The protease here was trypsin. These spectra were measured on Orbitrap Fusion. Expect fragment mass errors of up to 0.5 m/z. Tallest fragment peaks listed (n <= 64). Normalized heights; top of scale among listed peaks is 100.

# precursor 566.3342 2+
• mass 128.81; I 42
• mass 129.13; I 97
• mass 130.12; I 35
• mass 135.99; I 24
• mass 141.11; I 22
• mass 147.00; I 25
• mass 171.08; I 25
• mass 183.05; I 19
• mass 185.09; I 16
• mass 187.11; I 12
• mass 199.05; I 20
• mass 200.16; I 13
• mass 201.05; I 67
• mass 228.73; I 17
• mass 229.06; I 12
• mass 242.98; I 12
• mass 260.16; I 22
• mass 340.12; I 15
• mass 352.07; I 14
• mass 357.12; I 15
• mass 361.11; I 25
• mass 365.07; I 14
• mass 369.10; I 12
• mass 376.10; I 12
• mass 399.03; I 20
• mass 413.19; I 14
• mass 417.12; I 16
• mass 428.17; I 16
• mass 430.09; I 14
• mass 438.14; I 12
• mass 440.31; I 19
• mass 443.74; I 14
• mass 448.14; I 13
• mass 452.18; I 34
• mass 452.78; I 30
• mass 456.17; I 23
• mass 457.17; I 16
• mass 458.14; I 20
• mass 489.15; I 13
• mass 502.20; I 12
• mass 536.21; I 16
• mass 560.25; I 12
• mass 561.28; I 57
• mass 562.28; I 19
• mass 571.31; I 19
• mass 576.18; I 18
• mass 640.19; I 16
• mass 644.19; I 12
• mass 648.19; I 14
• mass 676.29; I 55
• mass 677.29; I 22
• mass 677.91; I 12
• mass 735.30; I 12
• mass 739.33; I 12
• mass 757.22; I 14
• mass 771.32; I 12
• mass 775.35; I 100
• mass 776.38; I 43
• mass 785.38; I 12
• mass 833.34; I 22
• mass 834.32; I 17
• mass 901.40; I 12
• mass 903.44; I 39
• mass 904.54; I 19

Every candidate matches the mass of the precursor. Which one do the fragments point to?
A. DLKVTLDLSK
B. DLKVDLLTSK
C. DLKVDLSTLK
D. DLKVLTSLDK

Pick C, DLKVDLSTLK.

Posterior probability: 0.99
Fragment ions: [(775.35, "y7"), (201.05, "a2"), (561.28, "y5"), (676.29, "y6"), (776.38, "y7 isotope"), (903.44, "y8"), (452.18, "y8^2"), (147.00, "y1"), (361.11, "y3"), (456.17, "b4"), (260.16, "y2"), (677.29, "y6 isotope"), (562.28, "y5 isotope"), (904.54, "y8 isotope"), (571.31, "b5"), (428.17, "a4"), (340.12, "b3-17"), (357.12, "b3"), (448.14, "y4"), (229.06, "b2"), (438.14, "b4-18"), (771.32, "b7")]